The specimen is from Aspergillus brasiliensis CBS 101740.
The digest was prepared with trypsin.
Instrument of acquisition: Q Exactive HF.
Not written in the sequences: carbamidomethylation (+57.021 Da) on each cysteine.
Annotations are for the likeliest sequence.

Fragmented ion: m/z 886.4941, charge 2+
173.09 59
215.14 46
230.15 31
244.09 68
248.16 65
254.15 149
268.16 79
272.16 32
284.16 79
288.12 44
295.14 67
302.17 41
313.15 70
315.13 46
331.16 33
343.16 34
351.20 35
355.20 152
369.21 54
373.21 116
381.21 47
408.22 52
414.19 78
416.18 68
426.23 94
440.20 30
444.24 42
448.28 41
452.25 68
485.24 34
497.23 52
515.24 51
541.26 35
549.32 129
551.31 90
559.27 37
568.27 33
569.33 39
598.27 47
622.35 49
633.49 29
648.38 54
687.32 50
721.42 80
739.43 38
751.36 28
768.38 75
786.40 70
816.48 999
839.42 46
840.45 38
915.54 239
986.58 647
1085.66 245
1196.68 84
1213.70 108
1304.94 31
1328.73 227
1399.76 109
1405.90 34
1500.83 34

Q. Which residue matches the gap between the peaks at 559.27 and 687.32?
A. A residue mass of 128.06, that of glutamine (Q), matches the observed gap of 128.05.

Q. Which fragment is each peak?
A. [(248.16, "y2"), (448.28, "y4"), (549.32, "y5"), (648.38, "y6"), (816.48, "y8"), (915.54, "y9"), (986.58, "y10"), (1085.66, "y11"), (1213.70, "y12"), (1328.73, "y13"), (1399.76, "y14"), (1500.83, "y15"), (272.16, "b3"), (373.21, "b4"), (444.24, "b5"), (559.27, "b6"), (687.32, "b7"), (786.40, "b8"), (230.15, "y2-H2O"), (1196.68, "y12-NH3"), (254.15, "b3-H2O"), (355.20, "b4-H2O"), (426.23, "b5-H2O"), (541.26, "b6-H2O"), (768.38, "b8-H2O"), (839.42, "b9-H2O"), (173.09, "int(TA)"), (215.14, "int(IT)"), (244.09, "int(DQ)"), (268.16, "int(AVP)"), (284.16, "int(SIT-H2O)"), (288.12, "int(TAD)"), (302.17, "int(SIT)"), (315.13, "int(ADQ)"), (343.16, "int(DQV)"), (369.21, "int(PAVT)"), (414.19, "int(ADQV)"), (416.18, "int(TADQ)")]

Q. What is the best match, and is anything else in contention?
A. ASITADQVAVPAVTTVTK
Estimated confidence: 99%

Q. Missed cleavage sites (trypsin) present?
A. There are none.

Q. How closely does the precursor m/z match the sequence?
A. The mass error is +0.5 ppm, as the calculated m/z is 886.4936.

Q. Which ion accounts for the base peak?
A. That peak, m/z 816.48, is y8: the last 8 residues (PAVTTVTK), charge 1+.